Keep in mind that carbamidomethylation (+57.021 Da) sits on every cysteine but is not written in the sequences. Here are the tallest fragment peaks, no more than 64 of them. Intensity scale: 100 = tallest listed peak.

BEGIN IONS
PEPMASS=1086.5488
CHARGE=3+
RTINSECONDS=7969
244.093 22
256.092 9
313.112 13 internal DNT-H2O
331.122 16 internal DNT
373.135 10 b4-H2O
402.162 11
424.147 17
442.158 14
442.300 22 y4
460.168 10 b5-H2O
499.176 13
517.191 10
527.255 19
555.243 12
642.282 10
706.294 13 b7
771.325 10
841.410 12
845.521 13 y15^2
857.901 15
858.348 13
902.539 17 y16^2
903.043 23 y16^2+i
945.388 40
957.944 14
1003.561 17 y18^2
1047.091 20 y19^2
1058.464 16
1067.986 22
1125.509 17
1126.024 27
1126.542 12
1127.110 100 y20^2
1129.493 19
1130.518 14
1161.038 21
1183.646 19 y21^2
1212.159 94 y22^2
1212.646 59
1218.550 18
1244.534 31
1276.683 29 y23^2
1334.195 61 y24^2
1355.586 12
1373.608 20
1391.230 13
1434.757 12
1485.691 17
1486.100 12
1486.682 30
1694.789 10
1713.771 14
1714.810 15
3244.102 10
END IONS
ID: ESSSSLDEGICSSDNTQQRPLLALLNPVVK
ID confidence: highly likely
Modifications: only the fixed ones | Calculated mass: 3256.6245 Da | Error: +0.0 ppm | Matched intensity: 42% | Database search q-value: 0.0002 | Precursor neutral mass: 3256.625 Da

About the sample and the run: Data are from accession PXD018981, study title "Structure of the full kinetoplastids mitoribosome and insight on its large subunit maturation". Species in the dataset: Leishmania tarentolae and Trypanosoma cruzi cruzi. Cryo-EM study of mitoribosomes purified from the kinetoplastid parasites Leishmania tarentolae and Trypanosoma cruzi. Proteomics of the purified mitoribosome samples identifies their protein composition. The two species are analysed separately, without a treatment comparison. Proteolysis: trypsin. Spectra were acquired on Q Exactive.